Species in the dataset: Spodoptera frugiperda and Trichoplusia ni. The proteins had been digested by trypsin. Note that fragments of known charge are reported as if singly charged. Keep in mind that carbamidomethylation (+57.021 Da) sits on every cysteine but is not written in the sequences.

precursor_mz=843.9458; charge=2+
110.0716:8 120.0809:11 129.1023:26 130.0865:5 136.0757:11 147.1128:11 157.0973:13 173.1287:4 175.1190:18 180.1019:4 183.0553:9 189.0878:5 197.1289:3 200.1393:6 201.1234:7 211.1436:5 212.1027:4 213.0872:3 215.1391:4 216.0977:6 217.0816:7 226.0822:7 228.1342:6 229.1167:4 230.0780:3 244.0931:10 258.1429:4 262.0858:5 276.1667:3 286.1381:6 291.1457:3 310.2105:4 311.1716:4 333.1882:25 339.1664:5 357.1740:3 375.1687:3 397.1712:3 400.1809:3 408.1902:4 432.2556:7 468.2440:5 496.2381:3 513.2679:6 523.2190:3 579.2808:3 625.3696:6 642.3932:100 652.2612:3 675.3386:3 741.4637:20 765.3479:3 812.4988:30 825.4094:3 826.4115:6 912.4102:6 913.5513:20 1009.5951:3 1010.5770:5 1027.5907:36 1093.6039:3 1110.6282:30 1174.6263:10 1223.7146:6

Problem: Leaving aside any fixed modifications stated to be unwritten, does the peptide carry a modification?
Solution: Yes, namely oxidation on M6.

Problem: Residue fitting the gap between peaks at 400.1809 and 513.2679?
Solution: The peaks are 113.0870 apart, matching leucine or isoleucine (L/I) with residue mass 113.0841.

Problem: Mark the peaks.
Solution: 642.3932 is y6, 1027.5907 is y10, 812.4988 is y8, 1110.6282 is y11-CH4SO, 129.1023 is a2, 333.1882 is y3, 741.4637 is y7, 913.5513 is y9, 175.1190 is y1, 157.0973 is b2, 244.0931 is int EN, 1174.6263 is y11, 201.1234 is int VE-CO, 432.2556 is y4, 226.0822 is int EN-H2O, 1223.7146 is y12-CH4SO, 625.3696 is y6-NH3, 200.1393 is int NL-CO, 513.2679 is b5, 286.1381 is b3, 228.1342 is int NL, 216.0977 is int NT, 339.1664 is int ENL-H2O, 262.0858 is int M[+15.9949]N, 211.1436 is int PL, 229.1167 is int VE, 310.2105 is int VPL, 258.1429 is a3, 375.1687 is int NLM[+15.9949], 496.2381 is b5-NH3, 400.1809 is b4, 276.1667 is y2, 197.1289 is int VP, 357.1740 is int ENL

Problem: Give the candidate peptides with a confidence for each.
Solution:
  GVENLM[+15.9949]NTAVPLVGTR, probability 99%

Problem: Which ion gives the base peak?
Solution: m/z: 642.3932 | Ion: y6 | Description: the last 6 residues (PLVGTR), charge 1+

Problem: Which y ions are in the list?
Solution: y1, y2, y3, y4, y6, y7, y8, y9, y10 and y11.

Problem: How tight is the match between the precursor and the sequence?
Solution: The calculated m/z equals 843.9458; accordingly, the error equals 0.0 ppm.

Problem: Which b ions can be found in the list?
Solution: b2, b3, b4 and b5.